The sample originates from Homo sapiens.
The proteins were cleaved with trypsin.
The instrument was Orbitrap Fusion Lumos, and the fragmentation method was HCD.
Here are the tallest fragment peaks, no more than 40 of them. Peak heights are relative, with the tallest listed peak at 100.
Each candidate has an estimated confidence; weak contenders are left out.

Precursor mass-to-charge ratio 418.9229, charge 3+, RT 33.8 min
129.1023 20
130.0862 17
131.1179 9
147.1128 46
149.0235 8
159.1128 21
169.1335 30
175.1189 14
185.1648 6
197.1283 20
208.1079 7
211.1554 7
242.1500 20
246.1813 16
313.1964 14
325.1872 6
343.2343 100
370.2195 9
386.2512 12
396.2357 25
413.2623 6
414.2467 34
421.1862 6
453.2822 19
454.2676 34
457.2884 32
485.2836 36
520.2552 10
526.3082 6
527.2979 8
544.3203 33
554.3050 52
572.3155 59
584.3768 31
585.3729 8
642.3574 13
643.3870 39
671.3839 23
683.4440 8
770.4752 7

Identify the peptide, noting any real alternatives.
RVGTASVLQPVK
Match confidence: 0.99

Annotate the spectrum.
147.1128	y1
246.1813	y2
343.2343	y3
584.3768	y5
683.4440	y6
770.4752	y7
313.1964	b3
414.2467	b4
485.2836	b5
572.3155	b6
671.3839	b7
129.1023	y1-H2O
130.0862	y1-NH3
453.2822	y4-H2O
454.2676	y4-NH3
396.2357	b4-H2O
554.3050	b6-H2O
386.2512	a4
457.2884	a5
544.3203	a6
643.3870	a7
169.1335	internal PV-CO
197.1283	internal PV
242.1500	internal LQ
325.1872	internal QPV

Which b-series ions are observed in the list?
b3, b4, b5, b6 and b7.

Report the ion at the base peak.
m/z 343.2343 = y3; the last 3 residues (PVK), charge 1+.